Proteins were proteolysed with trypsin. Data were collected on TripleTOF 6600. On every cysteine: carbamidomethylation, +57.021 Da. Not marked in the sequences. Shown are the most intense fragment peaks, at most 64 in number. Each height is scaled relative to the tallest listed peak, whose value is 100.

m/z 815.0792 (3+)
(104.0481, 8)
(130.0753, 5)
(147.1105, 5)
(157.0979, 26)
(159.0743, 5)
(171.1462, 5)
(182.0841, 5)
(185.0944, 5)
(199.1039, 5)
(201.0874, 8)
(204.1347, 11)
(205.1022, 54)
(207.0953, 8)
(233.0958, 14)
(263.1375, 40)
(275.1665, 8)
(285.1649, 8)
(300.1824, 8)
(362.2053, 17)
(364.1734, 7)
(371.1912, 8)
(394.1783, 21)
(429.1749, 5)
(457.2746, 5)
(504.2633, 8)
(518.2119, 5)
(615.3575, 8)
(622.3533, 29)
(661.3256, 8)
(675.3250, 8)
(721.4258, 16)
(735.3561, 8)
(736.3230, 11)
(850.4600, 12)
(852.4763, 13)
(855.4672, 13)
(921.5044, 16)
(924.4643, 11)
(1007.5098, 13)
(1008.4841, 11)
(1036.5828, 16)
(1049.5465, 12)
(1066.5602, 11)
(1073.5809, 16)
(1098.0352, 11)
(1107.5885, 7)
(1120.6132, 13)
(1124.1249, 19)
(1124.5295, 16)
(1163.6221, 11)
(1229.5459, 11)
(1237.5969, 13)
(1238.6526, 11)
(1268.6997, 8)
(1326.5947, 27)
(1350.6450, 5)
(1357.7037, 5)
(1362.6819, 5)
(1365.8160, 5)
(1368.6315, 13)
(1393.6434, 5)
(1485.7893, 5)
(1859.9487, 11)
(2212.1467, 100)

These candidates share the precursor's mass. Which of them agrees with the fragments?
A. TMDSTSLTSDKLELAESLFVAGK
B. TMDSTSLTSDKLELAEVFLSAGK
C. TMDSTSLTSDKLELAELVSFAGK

Answer: B, TMDSTSLTSDKLELAEVFLSAGK. Match counts for b and y ions: 9 for A, 11 for B and 9 for C.

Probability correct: 0.99
Interpreted peaks:
* 147.1105 = y1
* 204.1347 = y2
* 205.1022 = a2
* 233.0958 = b2
* 275.1665 = y3
* 362.2053 = y4
* 457.2746 = y5-H2O
* 622.3533 = y6
* 721.4258 = y7
* 736.3230 = b7
* 850.4600 = y8
* 921.5044 = y9
* 1163.6221 = y11